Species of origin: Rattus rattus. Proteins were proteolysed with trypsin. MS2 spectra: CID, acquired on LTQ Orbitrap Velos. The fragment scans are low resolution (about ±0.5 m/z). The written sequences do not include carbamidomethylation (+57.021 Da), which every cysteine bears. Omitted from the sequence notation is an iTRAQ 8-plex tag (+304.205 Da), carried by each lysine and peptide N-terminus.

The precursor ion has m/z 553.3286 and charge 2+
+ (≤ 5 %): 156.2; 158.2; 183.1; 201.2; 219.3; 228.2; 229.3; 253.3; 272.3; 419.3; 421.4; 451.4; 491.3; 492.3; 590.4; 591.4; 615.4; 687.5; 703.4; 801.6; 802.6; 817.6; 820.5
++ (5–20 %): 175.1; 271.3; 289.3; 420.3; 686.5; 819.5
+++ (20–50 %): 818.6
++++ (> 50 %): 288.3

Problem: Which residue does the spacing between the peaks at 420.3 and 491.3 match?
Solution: A residue mass of 71.0, that of alanine (A), matches the observed gap of 71.0.

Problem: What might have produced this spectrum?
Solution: DAVLDLR
Probability correct: 0.99

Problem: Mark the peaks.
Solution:
175.1 y1 +R
288.3 y2 +L
686.5 y6
420.3 b1 +D
491.3 b2 +A
590.4 b3 +V
703.4 b4 +L
818.6 b5 +D
271.3 y2-17
801.6 b5-17
421.4 b1 13C
492.3 b2 13C
591.4 b3 13C
687.5 y6 13C
802.6 b5-17 13C
819.5 b5 13C

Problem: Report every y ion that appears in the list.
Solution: y1, y2 and y6.

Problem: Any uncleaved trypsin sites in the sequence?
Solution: Missed sites: 0.

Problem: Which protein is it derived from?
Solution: TAP binding protein (Tapbp, A0ABK0LGP5, Rattus norvegicus), residues 227 to 233.

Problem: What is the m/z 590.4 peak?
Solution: The peak at m/z 590.4 is assigned to b3, which represents the first 3 residues (DAV), charge 1+.